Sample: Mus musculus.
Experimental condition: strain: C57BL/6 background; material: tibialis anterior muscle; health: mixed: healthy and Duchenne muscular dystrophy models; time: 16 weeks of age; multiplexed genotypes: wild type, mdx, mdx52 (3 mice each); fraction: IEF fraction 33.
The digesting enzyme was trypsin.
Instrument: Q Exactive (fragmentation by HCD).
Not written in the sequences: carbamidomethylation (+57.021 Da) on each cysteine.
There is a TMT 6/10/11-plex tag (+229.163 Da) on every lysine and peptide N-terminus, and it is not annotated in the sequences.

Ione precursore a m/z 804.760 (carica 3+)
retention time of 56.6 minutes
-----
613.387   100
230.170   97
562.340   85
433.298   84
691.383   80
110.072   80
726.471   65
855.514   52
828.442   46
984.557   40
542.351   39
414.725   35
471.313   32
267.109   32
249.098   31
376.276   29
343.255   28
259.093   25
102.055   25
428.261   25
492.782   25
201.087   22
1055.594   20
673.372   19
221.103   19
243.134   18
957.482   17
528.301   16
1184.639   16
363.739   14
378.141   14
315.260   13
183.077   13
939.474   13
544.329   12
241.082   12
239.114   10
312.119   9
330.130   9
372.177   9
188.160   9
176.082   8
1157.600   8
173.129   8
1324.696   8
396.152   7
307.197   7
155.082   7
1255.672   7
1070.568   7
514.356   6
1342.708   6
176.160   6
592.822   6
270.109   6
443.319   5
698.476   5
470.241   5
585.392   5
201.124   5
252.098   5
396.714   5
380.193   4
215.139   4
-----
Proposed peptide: LQAALEEAEASLEHEEGK (toss-up, 50%); alternatively IQAALEEAEASLEHEEGK (toss-up, 50%)
The sequence fits with Ile and with Leu.
Ion assignments for the first candidate: [(102.055, "imm. E"), (110.072, "imm. H"), (173.129, "internal SL-CO"), (183.077, "internal EA-H2O"), (201.087, "internal EA"), (201.124, "internal SL"), (215.139, "internal LE-CO"), (230.170, "intact tag"), (239.114, "internal EH-CO"), (241.082, "internal EE-H2O"), (243.134, "internal LE"), (249.098, "internal EH-H2O"), (259.093, "internal EE"), (267.109, "internal EH"), (312.119, "internal EEA-H2O"), (315.260, "a1"), (330.130, "internal EEA"), (343.255, "b1"), (372.177, "internal LEE"), (376.276, "y1"), (378.141, "internal EHE-H2O"), (380.193, "internal LEH"), (396.152, "internal EHE"), (414.725, "y5++"), (433.298, "y2"), (443.319, "a2"), (470.241, "y6-H2O++"), (471.313, "b2"), (514.356, "a3"), (542.351, "b3"), (544.329, "y3-H2O"), (562.340, "y3"), (585.392, "a4"), (613.387, "b4"), (673.372, "y4-H2O"), (691.383, "y4"), (698.476, "a5"), (726.471, "b5"), (828.442, "y5"), (855.514, "b6"), (939.474, "y6-H2O"), (957.482, "y6"), (984.557, "b7"), (1055.594, "b8"), (1070.568, "y7"), (1157.600, "y8"), (1184.639, "b9"), (1255.672, "b10"), (1324.696, "b11-H2O"), (1342.708, "b11")]